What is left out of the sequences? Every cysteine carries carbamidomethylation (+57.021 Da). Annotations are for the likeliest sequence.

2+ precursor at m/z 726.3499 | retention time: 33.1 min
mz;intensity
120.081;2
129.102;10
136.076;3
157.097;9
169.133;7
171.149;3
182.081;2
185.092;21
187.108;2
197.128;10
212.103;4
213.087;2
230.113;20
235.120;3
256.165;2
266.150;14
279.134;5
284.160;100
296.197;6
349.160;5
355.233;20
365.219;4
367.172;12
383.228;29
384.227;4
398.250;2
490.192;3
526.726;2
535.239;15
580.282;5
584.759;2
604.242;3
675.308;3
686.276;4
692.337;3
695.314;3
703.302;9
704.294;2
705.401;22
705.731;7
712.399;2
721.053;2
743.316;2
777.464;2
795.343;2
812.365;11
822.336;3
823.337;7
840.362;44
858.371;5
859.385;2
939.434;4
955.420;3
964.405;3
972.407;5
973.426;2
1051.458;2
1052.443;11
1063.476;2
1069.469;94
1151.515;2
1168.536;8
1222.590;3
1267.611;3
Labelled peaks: 284.160 b3 | 1069.469 y9 | 840.362 y7-H2O | 383.228 b4 | 185.092 b2 | 230.113 y2 | 355.233 a4 | 535.239 y9²⁺ | 266.150 b3-H2O | 367.172 y3 | 1052.443 y9-NH3 | 197.128 internal PV | 703.302 internal PNYDNV | 157.097 a2 | 1168.536 y10 | 169.133 internal PV-CO | 296.197 internal PVV | 349.160 y3-H2O | 580.282 y5 | 972.407 y8 | 858.371 y7 | 365.219 b4-H2O | 212.103 y2-H2O | 695.314 y6 | 1267.611 y11 | 235.120 internal HP | 136.076 immonium Y | 1222.590 b11 | 490.192 internal PNYD | 526.726 y9-NH3²⁺ | 256.165 a3 | 1051.458 y9-H2O | 1151.515 y10-NH3 | 213.087 y2-NH3
Possible sequences:
  SPVVPNYDNVHPN - 0.99
Formula: C64H94N18O21
Calculated mass: 1450.6841 Da
Backbone bonds with an ion: 9 of 12
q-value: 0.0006
From protein: Eukaryotic translation initiation factor 3 subunit L (EIF3L, Q9Y262)
Species: Homo sapiens
Observed mass: 1450.685 Da
Order not shown by the fragments: S1-P2, N9-V10, P12-N13

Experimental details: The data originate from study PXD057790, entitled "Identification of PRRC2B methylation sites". Sample source (organism): Homo sapiens. Experimental condition: strain: HEK 293T; extract: chymotrypsin digest. Digestion enzyme: chymotrypsin. Instrument: Q Exactive, HCD.